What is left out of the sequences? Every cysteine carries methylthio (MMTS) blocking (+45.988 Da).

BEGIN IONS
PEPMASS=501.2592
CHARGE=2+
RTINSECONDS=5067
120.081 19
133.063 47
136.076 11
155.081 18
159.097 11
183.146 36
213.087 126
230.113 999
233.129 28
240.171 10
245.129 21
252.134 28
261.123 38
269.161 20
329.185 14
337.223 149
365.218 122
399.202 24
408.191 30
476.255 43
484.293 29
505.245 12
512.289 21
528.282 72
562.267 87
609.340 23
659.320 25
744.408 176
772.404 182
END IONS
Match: no confident match

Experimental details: The protein sample was treated with trypsin for digestion. Instrument used: LTQ Orbitrap Elite.